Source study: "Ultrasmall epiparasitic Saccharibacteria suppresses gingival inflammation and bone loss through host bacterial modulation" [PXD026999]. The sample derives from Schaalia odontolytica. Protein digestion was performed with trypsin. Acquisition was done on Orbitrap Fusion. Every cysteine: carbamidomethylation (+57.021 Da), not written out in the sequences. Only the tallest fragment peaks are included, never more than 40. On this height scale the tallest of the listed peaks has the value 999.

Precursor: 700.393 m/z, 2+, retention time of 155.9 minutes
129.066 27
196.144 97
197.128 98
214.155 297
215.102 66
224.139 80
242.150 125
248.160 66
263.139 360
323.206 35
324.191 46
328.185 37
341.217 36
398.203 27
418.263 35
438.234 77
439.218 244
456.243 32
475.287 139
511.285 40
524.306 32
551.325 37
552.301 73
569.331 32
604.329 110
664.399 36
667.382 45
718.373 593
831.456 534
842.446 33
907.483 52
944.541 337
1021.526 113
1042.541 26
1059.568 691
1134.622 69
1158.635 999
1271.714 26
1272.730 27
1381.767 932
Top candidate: QIVDLINEGGITK (99%)
Formula: C61H106N16O21
Intensity explained: 74%
Backbone bonds with an ion: 10 of 12
Source protein: Ketol-acid reductoisomerase (NADP(+)) (ilvC, A0A0V8RR97)
Residues the ladder does not order: G10-I11, T12-K13
Marked peaks: 248.160: y2+ +TK; 418.263: y4+ +GI; 475.287: y5+ +G; 604.329: y6+ +E; 718.373: y7+ +N; 831.456: y8+ +I; 944.541: y9+ +L; 1059.568: y10+ +D; 1158.635: y11+ +V; 1271.714: y12+ +I; 242.150: b2+ +QI; 341.217: b3+ +V; 456.243: b4+ +D; 569.331: b5+ +L; 1042.541: y10-NH3+; 224.139: b2-H2O+; 323.206: b3-H2O+; 324.191: b3-NH3+; 438.234: b4-H2O+; 439.218: b4-NH3+; 552.301: b5-NH3+; 664.399: b6-H2O+; 907.483: b8-H2O+; 1021.526: b10-H2O+; 1134.622: b11-H2O+; 214.155: a2+; 215.102: internal-VD; 328.185: internal-IVD